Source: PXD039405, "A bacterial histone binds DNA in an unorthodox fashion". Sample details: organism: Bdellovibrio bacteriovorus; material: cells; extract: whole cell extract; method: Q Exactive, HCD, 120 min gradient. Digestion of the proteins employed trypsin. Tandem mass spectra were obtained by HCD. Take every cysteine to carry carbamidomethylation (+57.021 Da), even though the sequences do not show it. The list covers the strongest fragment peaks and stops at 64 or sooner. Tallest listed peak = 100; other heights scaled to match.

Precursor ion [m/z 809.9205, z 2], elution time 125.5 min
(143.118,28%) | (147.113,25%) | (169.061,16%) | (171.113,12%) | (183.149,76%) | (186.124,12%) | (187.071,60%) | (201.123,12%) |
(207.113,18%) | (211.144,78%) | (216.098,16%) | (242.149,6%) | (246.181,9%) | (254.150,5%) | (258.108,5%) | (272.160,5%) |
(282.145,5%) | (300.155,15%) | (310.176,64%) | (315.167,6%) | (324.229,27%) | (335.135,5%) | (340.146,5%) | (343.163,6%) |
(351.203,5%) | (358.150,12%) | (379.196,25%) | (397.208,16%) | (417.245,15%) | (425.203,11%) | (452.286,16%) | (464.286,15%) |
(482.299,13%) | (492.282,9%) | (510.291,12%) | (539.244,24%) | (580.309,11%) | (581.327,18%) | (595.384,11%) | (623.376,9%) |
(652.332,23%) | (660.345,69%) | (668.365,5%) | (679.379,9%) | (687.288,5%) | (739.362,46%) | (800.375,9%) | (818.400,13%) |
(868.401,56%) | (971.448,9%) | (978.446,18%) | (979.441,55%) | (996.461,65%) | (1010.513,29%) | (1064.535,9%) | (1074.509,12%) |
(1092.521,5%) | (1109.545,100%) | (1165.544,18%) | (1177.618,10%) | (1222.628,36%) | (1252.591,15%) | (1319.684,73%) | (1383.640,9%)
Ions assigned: 147.113 -> y1 +K | 310.176 -> y2 +Y | 425.203 -> y3 +D | 539.244 -> y4 +N | 652.332 -> y5 +L | 739.362 -> y6 +S | 868.401 -> y7 +E | 996.461 -> y8 +Q | 1109.545 -> y9 +L | 1222.628 -> y10 +L | 1319.684 -> y11 +P | 660.345 -> y11 2+ | 187.071 -> b2 +EG | 300.155 -> b3 +L | 397.208 -> b4 +P | 510.291 -> b5 +L | 623.376 -> b6 +L | 978.446 -> y8-H2O | 979.441 -> y8-NH3 | 1092.521 -> y9-NH3 | 169.061 -> b2-H2O | 282.145 -> b3-H2O | 379.196 -> b4-H2O | 492.282 -> b5-H2O | 1177.618 -> b11-NH3 | 272.160 -> a3 | 482.299 -> a5 | 595.384 -> a6 | 143.118 -> internal-GL-CO | 171.113 -> internal-GL | 183.149 -> internal-LP-CO | 201.123 -> internal-SL | 211.144 -> internal-LP | 242.149 -> internal-LQ | 258.108 -> internal-QE | 315.167 -> internal-SLN | 324.229 -> internal-LPL | 343.163 -> internal-LND | 452.286 -> internal-PLLQ | 581.327 -> internal-PLLQE | 668.365 -> internal-PLLQES
Ranked matches:
1) EGLPLLQESLNDYK	0.99
Formula: C72H115N17O25
Precursor error: +0.9 ppm
Explained intensity: 81%
Bond coverage: 12 of 13
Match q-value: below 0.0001
Residues whose order the peaks leave open: E1-G2